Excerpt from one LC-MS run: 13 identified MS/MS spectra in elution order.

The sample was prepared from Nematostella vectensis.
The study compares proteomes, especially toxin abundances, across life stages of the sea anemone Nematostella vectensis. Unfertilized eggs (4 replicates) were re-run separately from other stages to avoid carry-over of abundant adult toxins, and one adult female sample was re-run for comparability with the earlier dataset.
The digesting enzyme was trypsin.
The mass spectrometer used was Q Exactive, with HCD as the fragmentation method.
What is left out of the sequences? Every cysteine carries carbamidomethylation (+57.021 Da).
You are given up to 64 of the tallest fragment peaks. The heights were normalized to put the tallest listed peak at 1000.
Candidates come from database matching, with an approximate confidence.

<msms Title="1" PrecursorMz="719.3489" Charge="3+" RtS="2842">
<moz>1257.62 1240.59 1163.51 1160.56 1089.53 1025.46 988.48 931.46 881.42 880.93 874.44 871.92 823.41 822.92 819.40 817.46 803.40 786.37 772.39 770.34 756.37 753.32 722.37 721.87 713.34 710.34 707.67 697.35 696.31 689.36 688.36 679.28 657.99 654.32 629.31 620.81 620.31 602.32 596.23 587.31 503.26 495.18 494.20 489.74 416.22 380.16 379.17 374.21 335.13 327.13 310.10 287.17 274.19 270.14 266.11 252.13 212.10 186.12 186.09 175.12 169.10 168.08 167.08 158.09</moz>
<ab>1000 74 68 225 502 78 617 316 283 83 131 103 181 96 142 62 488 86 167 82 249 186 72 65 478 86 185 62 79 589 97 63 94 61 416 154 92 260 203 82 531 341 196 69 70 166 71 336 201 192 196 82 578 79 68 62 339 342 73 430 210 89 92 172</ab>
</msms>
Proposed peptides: {"QGPNDTTGKPATGGANSVEAQR": "99%"}
Mods: none | Monoisotopic mass: 2155.0254 Da | Protein match: Uncharacterized protein (NEMVEDRAFT_v1g239286, A7RM42) | Protein's organism: Nematostella vectensis | Order not fixed by the main ion series: Q1-G2, P3-D5, G8-K9, A20-Q21
Assigned peaks: 158.09 a2 | 168.08 b2-H2O | 169.10 int PA | 175.12 y1 | 186.09 b2 | 186.12 int GK | 212.10 int PN | 252.13 y4 2+ | 266.11 b3-NH3 | 270.14 int PAT | 287.17 int TGK | 327.13 int PND | 374.21 y3 | 379.17 b4-H2O | 380.16 b4-NH3 | 489.74 b10-H2O 2+ | 494.20 b5-H2O | 495.18 b5-NH3 | 503.26 y4 | 596.23 b6-NH3 | 602.32 y5 | 620.31 y13-H2O 2+ | 629.31 y13 2+ | 689.36 y6 | 713.34 precursor-H2O 3+ | 721.87 y15 2+ | 722.37 y15 2+ isotope | 753.32 b8-H2O | 772.39 y16 2+ | 786.37 y7-NH3 | 803.40 y7 | 822.92 y17 2+ | 823.41 y17 2+ isotope | 871.92 y18-NH3 2+ | 874.44 y8 | 881.42 b9-H2O | 931.46 y9 | 988.48 y10 | 1089.53 y11 | 1160.56 y12 | 1240.59 y13-NH3 | 1257.62 y13

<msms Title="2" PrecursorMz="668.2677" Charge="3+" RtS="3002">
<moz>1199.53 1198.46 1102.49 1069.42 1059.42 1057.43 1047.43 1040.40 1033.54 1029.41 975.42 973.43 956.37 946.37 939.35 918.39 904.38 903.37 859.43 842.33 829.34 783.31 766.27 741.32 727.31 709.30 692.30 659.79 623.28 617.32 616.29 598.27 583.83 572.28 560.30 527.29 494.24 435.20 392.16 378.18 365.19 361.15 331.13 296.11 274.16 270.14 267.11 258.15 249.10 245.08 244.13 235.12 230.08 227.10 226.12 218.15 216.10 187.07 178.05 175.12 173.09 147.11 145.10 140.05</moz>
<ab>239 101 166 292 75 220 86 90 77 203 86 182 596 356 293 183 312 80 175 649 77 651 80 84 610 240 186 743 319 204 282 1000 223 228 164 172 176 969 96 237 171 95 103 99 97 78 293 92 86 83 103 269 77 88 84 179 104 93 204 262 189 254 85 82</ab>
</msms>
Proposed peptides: {"LNHEECYTNDEYGCAK": "99%"}
Mods: only the fixed ones | Monoisotopic mass: 2001.7833 Da | Protein match: Uncharacterized protein (NEMVEDRAFT_v1g233379, A7SMG4) | Protein's organism: Nematostella vectensis | Order not fixed by the main ion series: L1-H3
Assigned peaks: 147.11 y1 | 216.10 int TN | 218.15 y2 | 230.08 int ND | 245.08 int DE | 249.10 int HE-H2O | 267.11 int HE | 331.13 int TND | 361.15 y3-NH3 | 365.19 b3 | 378.18 y3 | 392.16 b6 2+ | 435.20 y4 | 494.24 b4 | 598.27 y5 | 623.28 b5 | 709.30 y6-H2O | 727.31 y6 | 766.27 b6-NH3 | 783.31 b6 | 842.33 y7 | 939.35 y8-NH3 | 946.37 b7 | 956.37 y8 | 1029.41 b8-H2O | 1040.40 y9-NH3 | 1047.43 b8 | 1057.43 y9

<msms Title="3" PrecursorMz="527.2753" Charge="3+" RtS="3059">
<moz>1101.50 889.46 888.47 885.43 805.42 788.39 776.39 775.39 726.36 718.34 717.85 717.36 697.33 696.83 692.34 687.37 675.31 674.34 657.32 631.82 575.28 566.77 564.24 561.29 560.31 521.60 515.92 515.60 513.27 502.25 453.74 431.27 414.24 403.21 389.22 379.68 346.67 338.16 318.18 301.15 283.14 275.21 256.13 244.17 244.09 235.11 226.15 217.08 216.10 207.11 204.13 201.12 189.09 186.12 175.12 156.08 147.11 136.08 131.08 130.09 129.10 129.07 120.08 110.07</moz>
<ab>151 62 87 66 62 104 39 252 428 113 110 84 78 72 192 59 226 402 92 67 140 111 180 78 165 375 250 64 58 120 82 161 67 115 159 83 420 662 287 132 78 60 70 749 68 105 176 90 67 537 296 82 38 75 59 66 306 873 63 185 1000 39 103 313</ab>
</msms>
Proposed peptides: {"KYREDITNELNGK": "99%"}
Mods: none | Monoisotopic mass: 1578.8002 Da | Protein match: 14-3-3 domain-containing protein (NEMVEDRAFT_v1g165473, A7S252) | Protein's organism: Nematostella vectensis | Order not fixed by the main ion series: Y2-R3, E4-D5
Assigned peaks: 129.10 y1-H2O | 130.09 y1-NH3 | 136.08 Y immonium | 147.11 y1 | 186.12 y2-H2O | 204.13 y2 | 216.10 int TN | 244.09 int NE | 301.15 y3-NH3 | 318.18 y3 | 338.16 b5-NH3 2+ | 346.67 b5 2+ | 403.21 b6 2+ | 414.24 y4-NH3 | 431.27 y4 | 453.74 b7 2+ | 521.60 precursor-NH3 3+ | 560.31 y5 | 564.24 int YRED | 566.77 y10 2+ | 575.28 b9 2+ | 631.82 b10 2+ | 657.32 y6-NH3 | 674.34 y6 | 675.31 b5-NH3 | 692.34 b5 | 717.36 b12 2+ | 717.85 y12-NH3 2+ | 726.36 y12 2+ | 775.39 y7 | 788.39 b6-NH3 | 805.42 b6 | 888.47 y8

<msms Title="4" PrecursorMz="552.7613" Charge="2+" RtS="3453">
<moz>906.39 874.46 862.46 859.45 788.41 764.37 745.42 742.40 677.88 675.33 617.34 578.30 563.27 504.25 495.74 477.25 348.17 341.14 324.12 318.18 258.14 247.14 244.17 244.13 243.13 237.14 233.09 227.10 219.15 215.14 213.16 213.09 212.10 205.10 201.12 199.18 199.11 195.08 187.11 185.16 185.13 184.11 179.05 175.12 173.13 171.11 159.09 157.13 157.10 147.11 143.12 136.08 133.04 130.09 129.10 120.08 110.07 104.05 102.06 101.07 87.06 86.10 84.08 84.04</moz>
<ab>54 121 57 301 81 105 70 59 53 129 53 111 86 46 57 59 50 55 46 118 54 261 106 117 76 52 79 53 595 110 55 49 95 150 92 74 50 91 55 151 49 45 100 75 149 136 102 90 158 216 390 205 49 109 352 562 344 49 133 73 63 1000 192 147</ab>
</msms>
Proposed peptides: {"NPEWTACVK": "90%"}
Mods: only the fixed ones | Monoisotopic mass: 1103.5070 Da | Protein match: VWFD domain-containing protein (NEMVEDRAFT_v1g202972, A7RW05) | Protein's organism: Nematostella vectensis | Order not fixed by the main ion series: A6-V8
Assigned peaks: 84.04 E-H2O immonium | 84.08 K-NH3 immonium | 87.06 a1 | 102.06 E immonium | 129.10 y1-H2O | 130.09 y1-NH3 | 133.04 C(cam) immonium | 147.11 y1 | 159.09 W immonium | 184.11 a2 | 195.08 b2-NH3 | 212.10 b2 | 324.12 b3-NH3 | 341.14 b3 | 477.25 y4 | 495.74 y8 2+ | 578.30 y5 | 764.37 y6

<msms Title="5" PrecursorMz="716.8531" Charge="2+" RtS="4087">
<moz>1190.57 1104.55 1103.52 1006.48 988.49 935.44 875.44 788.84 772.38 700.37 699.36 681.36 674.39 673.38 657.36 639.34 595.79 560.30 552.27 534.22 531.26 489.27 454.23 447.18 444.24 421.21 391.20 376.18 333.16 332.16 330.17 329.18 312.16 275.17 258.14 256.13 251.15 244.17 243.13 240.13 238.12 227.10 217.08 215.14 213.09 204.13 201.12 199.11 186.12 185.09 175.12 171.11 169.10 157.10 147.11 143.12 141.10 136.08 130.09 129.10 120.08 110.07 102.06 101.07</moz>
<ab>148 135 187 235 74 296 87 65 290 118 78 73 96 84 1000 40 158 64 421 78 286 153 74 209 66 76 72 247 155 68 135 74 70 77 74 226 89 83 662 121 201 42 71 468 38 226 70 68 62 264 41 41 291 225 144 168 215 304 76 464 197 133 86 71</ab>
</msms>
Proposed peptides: {"LESPAYDPALGDGK": "99%"}
Mods: none | Monoisotopic mass: 1431.6882 Da | Protein match: MAM and LDL-receptor class A domain-containing protein (NEMVEDRAFT_v1g239043, A7RL31) | Protein's organism: Nematostella vectensis | Order not fixed by the main ion series: L1-E2, G11-D12
Assigned peaks: 102.06 E immonium | 129.10 y1-H2O | 130.09 y1-NH3 | 136.08 Y immonium | 141.10 int PA-CO | 143.12 int LG-CO | 147.11 y1 | 157.10 int SP-CO | 169.10 int PA | 171.11 int LG | 185.09 int SP | 186.12 y2-H2O | 204.13 y2 | 213.09 int DP | 215.14 a2 | 217.08 int ES | 238.12 int SPA-H2O | 243.13 b2 | 256.13 int SPA | 312.16 b3-H2O | 329.18 y7 2+ | 330.17 b3 | 332.16 int PAY | 376.18 y4 | 454.23 int PALGD | 489.27 y5 | 552.27 y11 2+ | 560.30 y6 | 595.79 y12 2+ | 639.34 y7-H2O | 657.36 y7 | 772.38 y8 | 935.44 y9 | 1006.48 y10 | 1190.57 y12

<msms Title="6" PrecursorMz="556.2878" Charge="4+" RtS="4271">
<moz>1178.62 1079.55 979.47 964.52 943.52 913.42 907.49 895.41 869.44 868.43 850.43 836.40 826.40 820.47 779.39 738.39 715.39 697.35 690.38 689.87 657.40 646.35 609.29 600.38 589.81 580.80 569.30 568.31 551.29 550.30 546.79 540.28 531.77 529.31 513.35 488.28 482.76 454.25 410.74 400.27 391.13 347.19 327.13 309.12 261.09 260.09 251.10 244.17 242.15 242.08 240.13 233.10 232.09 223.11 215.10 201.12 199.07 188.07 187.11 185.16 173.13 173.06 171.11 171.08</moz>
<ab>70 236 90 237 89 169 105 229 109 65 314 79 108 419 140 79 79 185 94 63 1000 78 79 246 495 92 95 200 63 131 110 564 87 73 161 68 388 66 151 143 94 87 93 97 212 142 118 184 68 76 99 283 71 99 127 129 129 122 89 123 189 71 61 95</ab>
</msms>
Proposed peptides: {"ESQKLEESLVDGSYGSIRPK": "99%"}
Mods: none | Monoisotopic mass: 2221.1226 Da | Protein match: CEP250 coiled coil domain-containing protein (NEMVEDRAFT_v1g165346, A7S1K9) | Protein's organism: Nematostella vectensis | Order not fixed by the main ion series: E1-E7, P19-K20
Assigned peaks: 173.06 int DG | 173.13 int SL-CO | 187.11 int VD-CO | 199.07 b2-H2O | 201.12 int SL | 215.10 int VD | 223.11 int SY-CO | 242.08 int DGS-H2O | 244.17 y2 | 251.10 int SY | 260.09 int DGS | 327.13 b3-H2O | 400.27 y3 | 410.74 y7 2+ | 454.25 y8 2+ | 482.76 y9 2+ | 513.35 y4 | 540.28 y10 2+ | 568.31 b5-H2O | 580.80 y11-H2O 2+ | 589.81 y11 2+ | 600.38 y5 | 646.35 y12 2+ | 657.40 y6 | 689.87 y13 2+ | 697.35 b6-H2O | 820.47 y7 | 826.40 b7-H2O | 907.49 y8 | 913.42 b8-H2O | 964.52 y9 | 1079.55 y10 | 1178.62 y11

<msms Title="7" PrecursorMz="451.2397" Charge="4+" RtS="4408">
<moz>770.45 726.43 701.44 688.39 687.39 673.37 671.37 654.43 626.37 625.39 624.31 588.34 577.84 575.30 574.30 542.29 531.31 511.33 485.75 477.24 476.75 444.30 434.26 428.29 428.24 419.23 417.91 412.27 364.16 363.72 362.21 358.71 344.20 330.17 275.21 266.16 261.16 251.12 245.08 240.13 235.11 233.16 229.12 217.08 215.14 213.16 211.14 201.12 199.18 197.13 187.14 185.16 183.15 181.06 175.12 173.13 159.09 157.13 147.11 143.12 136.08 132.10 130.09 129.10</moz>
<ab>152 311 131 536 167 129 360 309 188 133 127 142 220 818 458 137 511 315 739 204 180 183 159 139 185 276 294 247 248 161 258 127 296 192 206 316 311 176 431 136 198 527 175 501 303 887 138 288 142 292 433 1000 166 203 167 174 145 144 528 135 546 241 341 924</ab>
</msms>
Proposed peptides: {"FLTLDELDETNVHKK": "99%"}
Mods: none | Monoisotopic mass: 1800.9258 Da | Order not fixed by the main ion series: F1-L2, L4-E6, T10-V12
Assigned peaks: 129.10 y1-H2O | 130.09 y1-NH3 | 147.11 y1 | 233.16 a2 | 261.16 b2 | 275.21 y2 | 330.17 int TLD | 344.20 b3-H2O | 362.21 b3 | 363.72 y6 2+ | 412.27 y3 | 419.23 y7-H2O 2+ | 428.24 y7 2+ | 476.75 y8-H2O 2+ | 477.24 y8-H2O 2+ isotope | 485.75 y8 2+ | 542.29 y9 2+ | 726.43 y6

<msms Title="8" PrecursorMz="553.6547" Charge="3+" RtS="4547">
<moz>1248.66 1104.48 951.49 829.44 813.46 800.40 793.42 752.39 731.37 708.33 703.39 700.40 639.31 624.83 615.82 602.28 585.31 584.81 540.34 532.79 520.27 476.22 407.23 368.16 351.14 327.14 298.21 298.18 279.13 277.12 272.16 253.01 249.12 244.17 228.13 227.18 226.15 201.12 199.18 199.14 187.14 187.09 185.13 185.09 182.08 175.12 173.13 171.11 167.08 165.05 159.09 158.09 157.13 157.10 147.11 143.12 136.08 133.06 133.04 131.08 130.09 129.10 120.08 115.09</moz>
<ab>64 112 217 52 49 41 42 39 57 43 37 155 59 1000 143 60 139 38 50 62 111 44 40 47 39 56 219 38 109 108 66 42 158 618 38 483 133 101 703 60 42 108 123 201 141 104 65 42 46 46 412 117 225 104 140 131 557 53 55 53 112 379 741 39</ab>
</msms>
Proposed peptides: {"ILAIPSIGTGSNKYPK": "99%"}
Mods: none | Monoisotopic mass: 1657.9403 Da | Protein match: Macro domain-containing protein (NEMVEDRAFT_v1g201589, A7RST0) | Protein's organism: Nematostella vectensis | Order not fixed by the main ion series: P5-S6, G8-T9, G10-K13
Assigned peaks: 129.10 y1-H2O | 130.09 y1-NH3 | 136.08 Y immonium | 143.12 int IG-CO | 147.11 y1 | 157.10 int PS-CO | 157.13 int LA-CO | 167.08 int PS-H2O | 171.11 int IG | 173.13 int SI-CO | 185.09 int PS | 185.13 int LA | 199.18 a2 | 201.12 int SI | 226.15 y2-H2O | 227.18 b2 | 244.17 y2 | 272.16 int IGT | 298.21 b3 | 407.23 y3 | 532.79 y10 2+ | 615.82 y12-H2O 2+ | 624.83 y12 2+ | 793.42 y7 | 951.49 y9 | 1248.66 y12

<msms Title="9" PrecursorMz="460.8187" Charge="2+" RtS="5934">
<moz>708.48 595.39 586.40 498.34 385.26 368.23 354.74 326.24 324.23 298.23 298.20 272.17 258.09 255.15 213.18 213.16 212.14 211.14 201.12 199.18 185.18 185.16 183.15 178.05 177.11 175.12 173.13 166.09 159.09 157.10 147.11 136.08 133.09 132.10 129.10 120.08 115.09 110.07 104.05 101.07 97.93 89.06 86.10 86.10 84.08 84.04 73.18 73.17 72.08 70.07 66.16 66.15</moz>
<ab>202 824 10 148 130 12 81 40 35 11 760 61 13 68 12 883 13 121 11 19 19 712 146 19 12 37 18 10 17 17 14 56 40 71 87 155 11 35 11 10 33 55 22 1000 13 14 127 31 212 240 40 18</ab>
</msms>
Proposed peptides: {"LVLPILPR": "99%"}
Mods: none | Monoisotopic mass: 919.6219 Da | Protein match: Phorbol-ester/DAG-type domain-containing protein (NEMVEDRAFT_v1g248060, A7SY99) | Protein's organism: Nematostella vectensis | Order not fixed by the main ion series: L1-V2
Assigned peaks: 70.07 P immonium | 72.08 V immonium | 86.10 L/I immonium | 175.12 y1 | 183.15 int LP-CO | 185.16 a2 | 211.14 int LP | 213.16 b2 | 255.15 y2-NH3 | 272.17 y2 | 298.20 y5 2+ | 324.23 int LPI | 326.24 b3 | 354.74 y6 2+ | 368.23 y3-NH3 | 385.26 y3 | 498.34 y4 | 595.39 y5 | 708.48 y6

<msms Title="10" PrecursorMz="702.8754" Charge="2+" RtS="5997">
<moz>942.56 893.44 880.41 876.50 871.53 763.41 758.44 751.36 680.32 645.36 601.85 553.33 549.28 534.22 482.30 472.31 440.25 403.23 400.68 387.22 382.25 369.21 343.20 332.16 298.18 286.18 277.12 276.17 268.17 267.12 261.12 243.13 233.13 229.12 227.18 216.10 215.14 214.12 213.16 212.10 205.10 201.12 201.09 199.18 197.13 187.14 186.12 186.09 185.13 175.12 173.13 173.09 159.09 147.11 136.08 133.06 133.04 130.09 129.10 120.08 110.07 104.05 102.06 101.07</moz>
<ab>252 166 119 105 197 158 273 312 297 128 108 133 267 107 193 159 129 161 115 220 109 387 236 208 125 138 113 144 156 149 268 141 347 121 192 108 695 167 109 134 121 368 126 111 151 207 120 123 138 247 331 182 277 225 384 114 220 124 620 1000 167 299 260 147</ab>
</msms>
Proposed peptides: {"SDPYAILEIGAQK": "90%"}
Mods: none | Monoisotopic mass: 1403.7296 Da | Protein match: Uncharacterized protein (NEMVEDRAFT_v1g239955, A7RQE8) | Protein's organism: Nematostella vectensis | Order not fixed by the main ion series: S1-D2, P3-Y4, E8-I9, G10-Q12
Assigned peaks: 101.07 Q immonium | 102.06 E immonium | 129.10 y1-H2O | 130.09 y1-NH3 | 136.08 Y immonium | 147.11 y1 | 403.23 y4 | 534.22 b5 | 601.85 y11 2+ | 645.36 y6 | 758.44 y7 | 871.53 y8 | 942.56 y9
Apparently also in the isolation window: GGVFDCTNVDCEAMCLTR, 3+, precursor 702.29. Ions: 175.12 y1 | 214.12 b3 | 276.17 y2 | 549.28 y4 | 680.32 y5 | 751.36 y6 | 880.41 y7

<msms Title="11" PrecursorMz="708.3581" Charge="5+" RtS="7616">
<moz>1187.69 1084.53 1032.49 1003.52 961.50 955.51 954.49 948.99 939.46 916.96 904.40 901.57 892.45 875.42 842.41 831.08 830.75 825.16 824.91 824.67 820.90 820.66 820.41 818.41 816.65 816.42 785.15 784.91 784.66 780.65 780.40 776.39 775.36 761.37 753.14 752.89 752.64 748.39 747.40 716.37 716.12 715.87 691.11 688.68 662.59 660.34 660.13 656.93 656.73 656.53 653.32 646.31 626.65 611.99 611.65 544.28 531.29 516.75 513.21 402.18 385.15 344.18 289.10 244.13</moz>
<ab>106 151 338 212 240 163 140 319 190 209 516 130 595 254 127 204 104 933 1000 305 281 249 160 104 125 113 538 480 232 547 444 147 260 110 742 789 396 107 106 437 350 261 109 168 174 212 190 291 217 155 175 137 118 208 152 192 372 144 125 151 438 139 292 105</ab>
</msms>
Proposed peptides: {"ELCQFTLRPLSESVKDFIENVKEEDGGIER": "90%"}
Mods: only the fixed ones | Monoisotopic mass: 3536.7457 Da | Protein match: Calcium uniporter protein (NEMVEDRAFT_v1g227549, A7SWC7) | Protein's organism: Nematostella vectensis | Order not fixed by the main ion series: E1-R8, P9-E12, S13-V14, D16-V21, G26-R30
Assigned peaks: 385.15 b3-H2O | 513.21 b4-H2O | 516.75 y9 2+ | 531.29 y5 | 626.65 y16 3+ | 646.31 y6 | 688.68 y18 3+ | 775.36 y7 | 830.75 y22 3+ | 831.08 y22 3+ isotope | 875.42 y15 2+ | 904.40 y8 | 939.46 y16 2+ | 1032.49 y9

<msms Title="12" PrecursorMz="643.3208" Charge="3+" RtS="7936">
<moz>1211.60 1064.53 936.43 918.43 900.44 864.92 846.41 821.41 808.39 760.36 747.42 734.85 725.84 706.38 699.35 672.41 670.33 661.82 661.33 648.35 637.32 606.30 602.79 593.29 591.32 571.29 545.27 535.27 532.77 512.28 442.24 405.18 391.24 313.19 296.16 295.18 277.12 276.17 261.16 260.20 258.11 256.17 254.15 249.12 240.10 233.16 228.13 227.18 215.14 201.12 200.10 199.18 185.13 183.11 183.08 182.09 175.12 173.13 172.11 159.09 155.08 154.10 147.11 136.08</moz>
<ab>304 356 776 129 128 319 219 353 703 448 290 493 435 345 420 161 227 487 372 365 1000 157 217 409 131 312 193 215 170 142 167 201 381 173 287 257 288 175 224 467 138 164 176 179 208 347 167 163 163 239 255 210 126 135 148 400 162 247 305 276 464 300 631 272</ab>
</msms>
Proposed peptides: {"QALFEQFKDDLSDMLK": "99%"}
Mods: none | Monoisotopic mass: 1926.9397 Da | Protein match: PUM-HD domain-containing protein (NEMVEDRAFT_v1g184407, A7S171) | Protein's organism: Nematostella vectensis | Order not fixed by the main ion series: S12-D13
Assigned peaks: 147.11 y1 | 172.11 a2 | 173.13 int LS-CO | 182.09 b2-H2O | 183.08 b2-NH3 | 183.11 int LS-H2O | 185.13 int AL | 200.10 b2 | 201.12 int LS | 233.16 int LF-CO | 240.10 int EQ-H2O | 249.12 int FE-CO | 258.11 int EQ | 260.20 y2 | 261.16 int LF | 276.17 int FK | 277.12 int FE | 295.18 b3-H2O | 296.16 b3-NH3 | 313.19 b3 | 391.24 y3 | 405.18 int FEQ | 442.24 b4-H2O | 532.77 y9 2+ | 545.27 b9-H2O 2+ | 571.29 b5-H2O | 593.29 y5 | 602.79 b10-H2O 2+ | 606.30 y10 2+ | 637.32 precursor-H2O 3+ | 661.33 y11-H2O 2+ | 661.82 y11-NH3 2+ | 670.33 y11 2+ | 699.35 b6-H2O | 706.38 y6 | 725.84 y12-H2O 2+ | 734.85 y12 2+ | 760.36 b13-H2O 2+ | 808.39 y13 2+ | 821.41 y7 | 846.41 b7-H2O | 864.92 y14 2+ | 900.44 y15 2+ | 918.43 y8-H2O | 936.43 y8 | 1064.53 y9 | 1211.60 y10

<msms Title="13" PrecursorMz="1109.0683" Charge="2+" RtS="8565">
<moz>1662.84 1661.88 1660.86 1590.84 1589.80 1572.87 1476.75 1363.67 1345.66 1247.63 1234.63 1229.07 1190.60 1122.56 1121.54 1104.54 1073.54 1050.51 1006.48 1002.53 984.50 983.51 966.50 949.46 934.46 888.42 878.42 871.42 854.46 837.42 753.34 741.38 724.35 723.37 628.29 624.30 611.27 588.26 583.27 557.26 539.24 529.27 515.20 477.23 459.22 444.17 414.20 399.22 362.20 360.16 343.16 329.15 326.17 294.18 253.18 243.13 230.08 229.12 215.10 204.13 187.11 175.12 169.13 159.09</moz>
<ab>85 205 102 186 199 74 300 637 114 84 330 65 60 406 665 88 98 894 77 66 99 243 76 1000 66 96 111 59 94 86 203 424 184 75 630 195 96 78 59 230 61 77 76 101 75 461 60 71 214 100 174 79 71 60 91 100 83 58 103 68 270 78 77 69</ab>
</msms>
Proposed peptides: {"DVNDIALIELATPVEFDSAGK": "99%"}
Mods: none | Monoisotopic mass: 2216.1212 Da | Protein match: Peptidase S1 domain-containing protein (NEMVEDRAFT_v1g25829, A7RW60) | Protein's organism: Nematostella vectensis | Order not fixed by the main ion series: D1-V2, P13-V14, S18-A19, G20-K21
Assigned peaks: 187.11 a2 | 204.13 y2 | 215.10 b2 | 229.12 int DI | 230.08 int ND | 243.13 int IE | 326.17 int PVE | 329.15 b3 | 343.16 int NDI | 362.20 y4 | 414.20 int NDIA | 444.17 b4 | 459.22 y5-H2O | 477.23 y5 | 539.24 b5-H2O | 557.26 b5 | 588.26 int PVEFD | 611.27 b6-NH3 | 624.30 y6 | 628.29 b6 | 723.37 b7-H2O | 724.35 b7-NH3 | 741.38 b7 | 753.34 y7 | 837.42 b8-NH3 | 854.46 b8 | 949.46 y9 | 983.51 b9 | 1050.51 y10 | 1104.54 y11-NH3 | 1121.54 y11 | 1234.63 y12 | 1345.66 y13-H2O | 1363.67 y13 | 1476.75 y14 | 1660.86 y16